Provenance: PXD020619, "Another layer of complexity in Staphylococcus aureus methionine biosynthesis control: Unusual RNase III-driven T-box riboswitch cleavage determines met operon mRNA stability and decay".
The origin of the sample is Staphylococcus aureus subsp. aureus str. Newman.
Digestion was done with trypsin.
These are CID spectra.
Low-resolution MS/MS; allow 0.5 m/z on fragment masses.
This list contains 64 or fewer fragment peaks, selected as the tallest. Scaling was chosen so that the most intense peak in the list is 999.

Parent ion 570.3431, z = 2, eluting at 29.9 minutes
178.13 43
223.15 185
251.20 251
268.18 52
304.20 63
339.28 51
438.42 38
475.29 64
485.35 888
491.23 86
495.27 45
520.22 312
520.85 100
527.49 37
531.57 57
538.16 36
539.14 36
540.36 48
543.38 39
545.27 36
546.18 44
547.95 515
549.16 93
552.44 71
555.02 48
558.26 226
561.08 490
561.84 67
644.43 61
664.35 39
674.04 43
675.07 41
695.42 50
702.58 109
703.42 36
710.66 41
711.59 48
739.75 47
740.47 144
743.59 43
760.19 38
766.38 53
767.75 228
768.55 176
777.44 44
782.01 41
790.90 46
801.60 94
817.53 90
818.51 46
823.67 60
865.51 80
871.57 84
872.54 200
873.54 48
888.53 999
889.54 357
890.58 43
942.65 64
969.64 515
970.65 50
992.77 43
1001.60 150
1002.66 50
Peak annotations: b(2)-NH3 251.20; b(2) 268.18; b(3) 339.28; b(4) 438.42; y(9)++ 485.35; precursor-H2O++ 561.08; b(6) 695.42; y(6) 702.58; y(6) iso1 703.42; b(7) 766.38; y(7) 801.60; b(8) 865.51; y(8) 872.54; y(8) iso1 873.54; y(9) 969.64; y(9) iso1 970.65
Matches:
- (cam)-IPAVQEAVKK - 70%
Measured neutral mass: 1138.672 Da